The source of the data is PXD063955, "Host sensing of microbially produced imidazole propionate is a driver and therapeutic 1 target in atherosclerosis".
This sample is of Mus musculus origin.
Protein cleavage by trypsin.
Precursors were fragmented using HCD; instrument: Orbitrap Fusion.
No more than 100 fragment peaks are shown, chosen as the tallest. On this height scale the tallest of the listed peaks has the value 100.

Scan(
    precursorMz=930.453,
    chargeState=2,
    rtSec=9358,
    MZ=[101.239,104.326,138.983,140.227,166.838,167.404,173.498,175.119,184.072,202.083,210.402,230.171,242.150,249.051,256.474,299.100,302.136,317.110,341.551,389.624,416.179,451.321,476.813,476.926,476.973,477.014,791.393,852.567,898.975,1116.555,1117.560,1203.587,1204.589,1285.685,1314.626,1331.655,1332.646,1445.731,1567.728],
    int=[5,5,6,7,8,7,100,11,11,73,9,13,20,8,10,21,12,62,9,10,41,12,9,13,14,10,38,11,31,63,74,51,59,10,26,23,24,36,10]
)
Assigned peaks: 1117.560 [y10 13C] | 202.083 [b2] | 1116.555 [y10] | 317.110 [b3] | 1204.589 [y11 13C] | 1203.587 [y11] | 416.179 [b4] | 791.393 [y7] | 1314.626 [y12-NH3] | 1331.655 [y12] | 299.100 [b3-H2O] | 242.150 [int. LQ] | 302.136 [int. SDV] | 184.072 [b2-H2O]
Candidate: NSDVLQSPLDSTARDEL
Estimated probability: 0.90
Runners-up: nothing close
Mods: none
Theoretical neutral mass: 1858.8908 Da
Matched intensity: 60%
Backbone bonds with an ion: 7 of 16
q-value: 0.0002
Order taken from the database: N1-S2, P8-D10, S11-L17